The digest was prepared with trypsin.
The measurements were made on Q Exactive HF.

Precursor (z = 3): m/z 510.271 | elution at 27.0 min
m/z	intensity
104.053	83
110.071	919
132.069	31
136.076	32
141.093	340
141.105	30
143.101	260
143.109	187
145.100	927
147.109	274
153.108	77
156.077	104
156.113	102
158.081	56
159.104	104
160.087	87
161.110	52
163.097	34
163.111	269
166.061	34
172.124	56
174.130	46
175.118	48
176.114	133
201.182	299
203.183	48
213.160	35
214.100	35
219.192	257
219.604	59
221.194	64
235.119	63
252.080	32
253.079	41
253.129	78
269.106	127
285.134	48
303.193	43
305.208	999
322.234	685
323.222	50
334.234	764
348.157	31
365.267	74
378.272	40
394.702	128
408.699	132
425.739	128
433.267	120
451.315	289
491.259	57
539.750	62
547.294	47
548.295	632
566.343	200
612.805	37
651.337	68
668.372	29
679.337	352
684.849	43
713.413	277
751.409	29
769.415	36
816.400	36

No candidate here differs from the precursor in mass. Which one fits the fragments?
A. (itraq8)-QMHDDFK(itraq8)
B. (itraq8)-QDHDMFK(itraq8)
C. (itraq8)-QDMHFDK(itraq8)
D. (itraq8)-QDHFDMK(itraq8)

(C)
b and y ion matches: 6 for A, 5 for B, 11 for C and 5 for D.

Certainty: 99%
Marked peaks: 104.053 [M immonium], 110.071 [H immonium], 408.699 [b4^2+], 425.739 [y4^2+], 433.267 [b1], 451.315 [y1], 491.259 [y5^2+], 539.750 [b6^2+], 548.295 [b2], 566.343 [y2], 651.337 [a3], 679.337 [b3], 713.413 [y3], 816.400 [b4]